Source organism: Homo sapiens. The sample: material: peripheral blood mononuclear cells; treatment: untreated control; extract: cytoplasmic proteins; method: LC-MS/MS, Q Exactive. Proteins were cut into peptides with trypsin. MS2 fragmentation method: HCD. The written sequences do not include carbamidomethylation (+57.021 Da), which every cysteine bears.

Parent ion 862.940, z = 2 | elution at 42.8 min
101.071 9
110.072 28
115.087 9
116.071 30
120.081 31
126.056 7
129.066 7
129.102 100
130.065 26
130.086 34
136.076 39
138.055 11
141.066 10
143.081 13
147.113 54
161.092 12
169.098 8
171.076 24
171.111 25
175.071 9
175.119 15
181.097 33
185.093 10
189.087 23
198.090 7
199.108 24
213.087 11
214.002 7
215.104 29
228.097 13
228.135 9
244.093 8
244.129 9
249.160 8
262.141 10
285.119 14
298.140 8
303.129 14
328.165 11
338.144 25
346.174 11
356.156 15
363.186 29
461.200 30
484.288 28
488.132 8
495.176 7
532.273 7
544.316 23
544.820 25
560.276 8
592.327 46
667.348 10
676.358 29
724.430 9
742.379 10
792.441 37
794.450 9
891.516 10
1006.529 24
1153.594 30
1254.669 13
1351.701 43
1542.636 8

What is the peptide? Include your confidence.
{"STGGAPTFN[Deamidated]VTVTKTDK": "secure"}

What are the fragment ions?
129.10 = y1-18, 147.11 = y1, 592.33 = y5, 1351.70 = y12, 792.44 = y7, 130.09 = y1-17, 181.10 = internal PT-18, 120.08 = immonium F, 1153.59 = y10, 461.20 = internal PTFN[Deamidated], 676.36 = y12(2+), 363.19 = y3, 215.10 = internal N[Deamidated]V, 171.11 = internal PT-28, 199.11 = internal PT, 171.08 = b2-18, 1006.53 = y9, 189.09 = b2, 356.16 = b5-18, 285.12 = b4-18, 303.13 = b4, 228.10 = b3-18, 1254.67 = y11, 161.09 = a2, 328.17 = internal PTF-18, 346.17 = internal PTF, 667.35 = y12-18(2+), 262.14 = y2, 891.52 = y8, 244.13 = y2-18, 101.07 = internal GA-28, 169.10 = internal AP, 129.07 = internal GA

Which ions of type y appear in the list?
y1, y2, y3, y5, y7, y8, y9, y10, y11 and y12.

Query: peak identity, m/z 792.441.
Peak at m/z 792.441, assigned y7: the last 7 residues (TVTKTDK), charge 1+.

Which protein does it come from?
Profilin-1 (PFN1, P07737), residues 92 to 108.